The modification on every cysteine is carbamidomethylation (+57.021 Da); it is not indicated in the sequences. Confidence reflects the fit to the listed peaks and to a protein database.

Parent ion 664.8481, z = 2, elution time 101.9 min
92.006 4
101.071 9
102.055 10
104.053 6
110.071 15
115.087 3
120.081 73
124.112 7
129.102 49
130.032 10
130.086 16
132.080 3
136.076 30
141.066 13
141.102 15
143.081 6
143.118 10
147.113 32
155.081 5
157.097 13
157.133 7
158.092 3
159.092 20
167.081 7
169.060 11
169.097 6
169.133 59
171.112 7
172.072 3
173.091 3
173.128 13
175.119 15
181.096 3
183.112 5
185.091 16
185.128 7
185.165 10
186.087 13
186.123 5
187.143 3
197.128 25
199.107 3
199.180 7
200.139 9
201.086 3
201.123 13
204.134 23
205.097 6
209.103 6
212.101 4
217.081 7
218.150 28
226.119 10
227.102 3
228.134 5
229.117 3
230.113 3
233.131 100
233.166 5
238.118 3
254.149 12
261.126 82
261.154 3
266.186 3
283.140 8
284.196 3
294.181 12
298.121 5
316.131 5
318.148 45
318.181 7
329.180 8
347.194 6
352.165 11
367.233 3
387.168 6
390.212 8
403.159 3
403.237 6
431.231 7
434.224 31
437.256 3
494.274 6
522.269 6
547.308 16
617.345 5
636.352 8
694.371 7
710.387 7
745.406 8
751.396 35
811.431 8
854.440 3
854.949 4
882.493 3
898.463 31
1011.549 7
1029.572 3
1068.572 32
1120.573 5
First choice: M[+15.9949]IGIFGFLAESK [confident, 99%]
Elemental formula: C62H97N13O17S
Theoretical neutral mass: 1327.6846 Da
Precursor mass error: -2.2 ppm
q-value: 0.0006
Protein's organism: Phaeocystis antarctica
Measured neutral mass: 1327.682 Da
Specificity: one end was not made by the enzyme
Stretches of unproven order: M1-I2, A9-S11
Assignments:
m/z 102.055: imm E
m/z 104.053: imm M
m/z 120.081: imm F
m/z 129.102: y1-H2O
m/z 130.086: y1-NH3
m/z 143.118: int IG-CO
m/z 147.113: y1
m/z 157.133: int LA-CO
m/z 171.112: int IG
m/z 173.091: int AE-CO
m/z 185.128: int LA
m/z 197.128: b2-CH4SO
m/z 201.086: int AE
m/z 205.097: int FG
m/z 217.081: int ES
m/z 233.131: a2
m/z 254.149: b3-CH4SO
m/z 261.126: b2
m/z 284.196: int IGI
m/z 318.148: b3
m/z 318.181: int GIF
m/z 352.165: int FGF
m/z 367.233: b4-CH4SO
m/z 403.237: a4
m/z 431.231: b4
m/z 434.224: y4
m/z 547.308: y5
m/z 694.371: y6
m/z 751.396: y7
m/z 898.463: y8
m/z 1011.549: y9
m/z 1068.572: y10

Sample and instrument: Sampled organism(s): Phaeocystis antarctica. Digestion of the proteins employed trypsin. Measured on Q Exactive.